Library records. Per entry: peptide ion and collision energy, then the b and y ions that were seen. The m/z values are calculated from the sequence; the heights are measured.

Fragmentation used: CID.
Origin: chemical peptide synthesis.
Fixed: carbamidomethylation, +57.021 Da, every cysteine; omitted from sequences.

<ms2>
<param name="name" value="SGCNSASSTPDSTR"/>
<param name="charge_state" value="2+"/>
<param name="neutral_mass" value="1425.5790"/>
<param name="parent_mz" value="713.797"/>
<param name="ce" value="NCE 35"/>
<mz_values>575.278 850.390 763.358 921.427 676.326 852.315 664.236 1008.459 641.770 363.199 577.203 506.166 670.281 1122.502 751.268 1064.395 1252.475 276.167 419.134 478.226 1151.427 305.091</mz_values>
<intensity_values>100 70 36 28 24 24 17 16 15 12 10 8 8 7 5 4 3 2 2 2 2 1</intensity_values>
<assignment>"y(5)" "y(8)" "y(7)" "y(9)" "y(6)" "b(9)" "b(7)" "y(10)" "y(12)^2" "y(3)" "b(6)" "b(5)" "y(13)^2" "y(11)" "b(8)" "b(11)" "b(13)" "y(2)" "b(4)" "y(4)" "b(12)" "b(3)"</assignment>
</ms2>

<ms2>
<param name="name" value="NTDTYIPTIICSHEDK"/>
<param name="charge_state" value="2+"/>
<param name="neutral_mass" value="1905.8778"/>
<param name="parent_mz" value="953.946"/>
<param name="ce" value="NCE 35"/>
<mz_values>1199.573 1312.657 708.320 888.388 788.887 595.236 775.304 846.401 1019.504 880.893 1001.472 1475.720 896.925 432.173 600.290 615.273 656.832 738.364 805.373 823.380 1102.520 1132.589 331.125 391.182 906.420 1576.768 1760.780</mz_values>
<intensity_values>100 16 15 12 10 7 5 5 5 4 4 4 3 2 2 2 2 2 2 2 2 2 1 1 1 1 1</intensity_values>
<assignment>"y(10)" "y(11)" "b(6)" "y(7)" "y(13)^2" "b(5)" "y(6)" "y(14)^2" "b(9)" "b(15)^2" "y(8)" "y(12)" "y(15)^2" "b(4)" "y(10)^2" "y(5)" "y(11)^2" "y(12)^2" "b(7)" "b(14)^2" "y(9)" "b(10)" "b(3)" "y(3)" "b(8)" "y(13)" "b(15)"</assignment>
</ms2>

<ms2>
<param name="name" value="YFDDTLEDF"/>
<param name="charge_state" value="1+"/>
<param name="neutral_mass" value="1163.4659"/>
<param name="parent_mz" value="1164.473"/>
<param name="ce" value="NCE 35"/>
<mz_values>999.394 884.367 755.325 642.241 541.193 624.288 426.166 523.240 854.341 739.314 1001.410</mz_values>
<intensity_values>100 59 52 24 20 11 7 4 4 3 1</intensity_values>
<assignment>"b(8)" "b(7)" "b(6)" "b(5)" "b(4)" "y(5)" "b(3)" "y(4)" "y(7)" "y(6)" "y(8)"</assignment>
</ms2>

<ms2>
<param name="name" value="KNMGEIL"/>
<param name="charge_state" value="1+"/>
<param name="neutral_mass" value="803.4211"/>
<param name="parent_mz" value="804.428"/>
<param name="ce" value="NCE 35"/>
<mz_values>673.334 560.250 676.333 431.250 562.291 374.229 243.145</mz_values>
<intensity_values>100 32 13 12 7 3 2</intensity_values>
<assignment>"b(6)" "b(5)" "y(6)" "y(4)" "y(5)" "y(3)" "b(2)"</assignment>
</ms2>

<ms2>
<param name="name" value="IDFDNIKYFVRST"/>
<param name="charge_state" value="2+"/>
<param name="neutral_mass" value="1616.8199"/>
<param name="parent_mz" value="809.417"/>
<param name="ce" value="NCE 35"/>
<mz_values>695.362 772.399 900.494 609.336 749.888 564.314 706.372 752.875 718.341 605.257 1009.499 462.267 363.199 1127.621 1013.578 1255.636 491.214 621.828 1156.567 578.787 846.436 1242.648 628.322</mz_values>
<intensity_values>100 38 32 24 14 13 13 11 10 9 9 8 7 7 5 5 3 3 3 2 2 2 1</intensity_values>
<assignment>"y(11)^2" "y(6)" "y(7)" "y(5)" "b(12)^2" "y(9)^2" "b(11)^2" "y(12)^2" "b(6)" "b(5)" "b(8)" "y(4)" "y(3)" "y(9)" "y(8)" "b(10)" "b(4)" "y(10)^2" "b(9)" "b(9)^2" "b(7)" "y(10)" "b(10)^2"</assignment>
</ms2>

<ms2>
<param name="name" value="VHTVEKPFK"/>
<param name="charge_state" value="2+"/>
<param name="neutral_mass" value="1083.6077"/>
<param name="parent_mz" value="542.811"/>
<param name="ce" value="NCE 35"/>
<mz_values>848.488 237.135 493.277 519.329 747.440 338.182 391.234 469.758 566.293 648.372 938.509 694.388</mz_values>
<intensity_values>100 61 26 22 17 13 13 13 13 9 9 4</intensity_values>
<assignment>"y(7)" "b(2)" "y(8)^2" "y(4)" "y(6)" "b(3)" "y(3)" "b(8)^2" "b(5)" "y(5)" "b(8)" "b(6)"</assignment>
</ms2>

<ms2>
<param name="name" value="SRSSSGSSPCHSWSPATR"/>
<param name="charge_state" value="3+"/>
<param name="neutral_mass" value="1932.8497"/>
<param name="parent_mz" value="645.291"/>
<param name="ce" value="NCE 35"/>
<mz_values>804.400 717.368 599.775 736.322 609.252 531.289 993.405 565.736 551.248 444.257 941.459 471.233 745.807 845.866 702.292 829.852 880.376 244.140 497.206 562.258 802.350 649.290 715.318 1101.489 1198.542 417.191 505.237 833.375 1130.464 276.167 347.204 418.204 686.807 758.833 794.334</mz_values>
<intensity_values>100 76 60 57 52 46 42 38 33 30 25 21 18 13 10 6 5 4 4 4 4 3 3 3 3 2 2 2 2 1 1 1 1 1 1</intensity_values>
<assignment>"y(7)" "y(6)" "y(10)^2" "b(8)" "b(12)^2" "y(5)" "b(10)" "b(11)^2" "y(9)^2" "y(4)" "y(8)" "y(8)^2" "b(14)^2" "y(16)^2" "b(13)^2" "b(16)^2" "b(17)^2" "b(2)" "b(10)^2" "b(6)" "y(15)^2" "b(7)" "y(13)^2" "y(9)" "y(10)" "b(9)^2" "b(5)" "b(9)" "b(11)" "y(2)" "y(3)" "b(4)" "y(12)^2" "y(14)^2" "b(15)^2"</assignment>
</ms2>

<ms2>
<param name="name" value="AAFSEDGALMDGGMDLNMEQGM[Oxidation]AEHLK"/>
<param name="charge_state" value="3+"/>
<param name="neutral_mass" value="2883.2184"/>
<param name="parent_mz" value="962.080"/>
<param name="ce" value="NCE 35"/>
<mz_values>1011.923 1068.465 1190.008 1132.494 946.403 1298.045 888.889 1254.529 862.394 1103.984 860.379 1371.579 749.310 766.348 993.435 1108.462 621.251 708.834 1058.494 506.225 597.336 678.273 801.392 831.868 929.451 1222.505 377.182 595.271 652.292 1165.483 1353.545 1369.564 1416.661 290.150 1303.577 1407.098 1468.572</mz_values>
<intensity_values>100 89 65 56 53 43 36 27 17 17 11 10 9 9 8 6 5 4 4 3 3 3 3 3 3 3 2 2 2 2 2 2 2 1 1 1 1</intensity_values>
<assignment>"y(18)^2" "y(19)^2" "y(22)^2" "y(21)^2" "y(17)^2" "y(24)^2" "y(16)^2" "y(23)^2" "b(9)" "y(20)^2" "y(15)^2" "y(25)^2" "b(8)" "y(13)^2" "b(10)" "b(11)" "b(6)" "y(12)^2" "y(9)" "b(5)" "y(5)" "b(7)" "y(7)" "y(14)^2" "y(8)" "b(13)" "b(4)" "y(10)^2" "y(11)^2" "b(12)" "b(14)" "b(26)^2" "y(12)" "b(3)" "y(11)" "y(26)^2" "b(15)"</assignment>
</ms2>